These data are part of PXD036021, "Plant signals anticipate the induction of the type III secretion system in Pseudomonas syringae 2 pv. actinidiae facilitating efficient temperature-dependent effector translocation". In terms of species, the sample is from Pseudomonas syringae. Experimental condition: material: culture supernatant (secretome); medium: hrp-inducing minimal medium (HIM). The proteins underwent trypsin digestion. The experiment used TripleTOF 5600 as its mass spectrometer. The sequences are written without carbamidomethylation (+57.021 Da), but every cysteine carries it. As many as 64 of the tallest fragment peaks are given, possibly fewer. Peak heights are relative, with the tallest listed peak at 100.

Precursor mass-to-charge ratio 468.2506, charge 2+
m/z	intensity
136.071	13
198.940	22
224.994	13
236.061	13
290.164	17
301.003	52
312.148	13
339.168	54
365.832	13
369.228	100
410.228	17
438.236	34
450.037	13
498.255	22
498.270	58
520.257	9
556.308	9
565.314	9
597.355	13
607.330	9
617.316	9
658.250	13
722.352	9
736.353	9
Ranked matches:
  [-17.0265]-QLNVEPPR (low, 45%)
  [-17.0265]-QINVEPPR (low, 45%)
The sequence fits with Ile and with Leu.
Observed mass: 934.487 Da
Annotation (top candidate):
369.228 y3
498.270 y4
339.168 b3
438.236 b4
290.164 y5-H2O²⁺